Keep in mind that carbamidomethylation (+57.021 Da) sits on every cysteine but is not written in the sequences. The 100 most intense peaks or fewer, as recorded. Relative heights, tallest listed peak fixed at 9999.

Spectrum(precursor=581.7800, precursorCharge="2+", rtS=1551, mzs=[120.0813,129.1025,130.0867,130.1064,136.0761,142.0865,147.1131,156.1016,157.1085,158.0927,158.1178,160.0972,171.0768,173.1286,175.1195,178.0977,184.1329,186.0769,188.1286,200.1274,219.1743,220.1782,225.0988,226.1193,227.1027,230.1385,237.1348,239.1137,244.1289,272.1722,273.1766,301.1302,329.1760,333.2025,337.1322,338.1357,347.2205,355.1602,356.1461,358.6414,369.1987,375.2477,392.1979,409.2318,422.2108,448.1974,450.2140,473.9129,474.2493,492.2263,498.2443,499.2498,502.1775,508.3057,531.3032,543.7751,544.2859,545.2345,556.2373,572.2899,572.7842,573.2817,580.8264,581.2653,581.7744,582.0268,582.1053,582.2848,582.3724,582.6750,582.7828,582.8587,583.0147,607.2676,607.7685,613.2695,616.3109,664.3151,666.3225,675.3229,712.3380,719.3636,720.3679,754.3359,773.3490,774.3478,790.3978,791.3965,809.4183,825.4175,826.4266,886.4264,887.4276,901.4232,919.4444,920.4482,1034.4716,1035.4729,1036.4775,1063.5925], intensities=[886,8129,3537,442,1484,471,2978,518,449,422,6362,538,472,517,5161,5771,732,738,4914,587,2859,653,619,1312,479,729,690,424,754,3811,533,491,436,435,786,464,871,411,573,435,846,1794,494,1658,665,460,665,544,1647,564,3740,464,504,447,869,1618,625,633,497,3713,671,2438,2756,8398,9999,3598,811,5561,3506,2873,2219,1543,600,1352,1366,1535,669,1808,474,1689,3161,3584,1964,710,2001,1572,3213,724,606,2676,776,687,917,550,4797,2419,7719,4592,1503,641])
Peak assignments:
120.0813 F immonium
136.0761 Y immonium
157.1085 y1-H2O
158.0927 y1-NH3
175.1195 y1
226.1193 b2-H2O
227.1027 b2-NH3
244.1289 b2
272.1722 y2
273.1766 y2 13C
355.1602 b3-H2O
356.1461 b3-NH3
409.2318 y3
448.1974 internal-FYH
572.2899 y4
572.7842 precursor-H2O^2
719.3636 y5
720.3679 y5 13C
754.3359 b6
790.3978 y6
791.3965 y6 13C
919.4444 y7
920.4482 y7 13C
1034.4716 y8
1035.4729 y8 13C
1036.4775 y8 13C2
Rank 1: KDEAFYHPR (prob. 90%)
Error: -9.7 ppm
Explained intensity: 29%
Backbone bonds with an ion: 8 of 8
Source protein: PAX-interacting protein 1 (PAXIP1, Q6ZW49)
Protein positions: 176-184
Order not shown by the fragments: none

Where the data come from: Species sampled: Homo sapiens. Sample conditions: run type: fraction series; strain: HEK293; material: cells; dose: 250 µg peptide; fraction: 06. Protease: trypsin. Fragmentation = HCD.